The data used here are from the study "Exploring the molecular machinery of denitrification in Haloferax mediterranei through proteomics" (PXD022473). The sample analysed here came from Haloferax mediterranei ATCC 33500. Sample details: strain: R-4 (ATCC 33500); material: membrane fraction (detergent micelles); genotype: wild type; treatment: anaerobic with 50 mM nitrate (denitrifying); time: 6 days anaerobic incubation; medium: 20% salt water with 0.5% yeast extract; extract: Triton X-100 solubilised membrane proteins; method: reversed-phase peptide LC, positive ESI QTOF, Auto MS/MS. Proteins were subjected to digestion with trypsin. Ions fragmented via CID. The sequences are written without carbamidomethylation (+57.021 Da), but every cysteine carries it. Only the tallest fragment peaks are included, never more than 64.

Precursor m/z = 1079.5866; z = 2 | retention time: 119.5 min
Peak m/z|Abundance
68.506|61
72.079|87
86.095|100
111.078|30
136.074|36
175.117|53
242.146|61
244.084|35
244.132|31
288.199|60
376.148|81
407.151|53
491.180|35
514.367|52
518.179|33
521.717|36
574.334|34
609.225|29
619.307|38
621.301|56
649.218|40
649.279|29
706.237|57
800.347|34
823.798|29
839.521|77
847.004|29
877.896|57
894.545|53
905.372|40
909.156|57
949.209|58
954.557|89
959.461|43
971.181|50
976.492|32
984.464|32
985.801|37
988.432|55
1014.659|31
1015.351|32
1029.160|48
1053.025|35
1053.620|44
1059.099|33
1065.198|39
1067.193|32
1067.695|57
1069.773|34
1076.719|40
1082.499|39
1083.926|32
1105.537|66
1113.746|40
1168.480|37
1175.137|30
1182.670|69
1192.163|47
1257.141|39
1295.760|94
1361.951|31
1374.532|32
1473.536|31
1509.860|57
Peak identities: y1 +R 175.117, y2 +I 288.199, y4 +LL 514.367, y7 +PEV 839.521, y8 +D 954.557, y9 +V 1053.620, y10 +E 1182.670, y11 +L 1295.760, y13 +TL 1509.860, b3 +GAI 242.146, b6 +DYE 649.279, b9 +TLL 976.492, b10 +E 1105.537, V immonium 72.079, L/I immonium 86.095, Y immonium 136.074
ID: GAIDYETLLEVDPEVLLIR, 99%
Modified residues: none
Molecular formula: C98H160N22O32
Theoretical neutral mass: 2157.1569 Da
Error: +0.8 ppm
Bonds covered: 10 of 18
Neutral mass: 2157.159 Da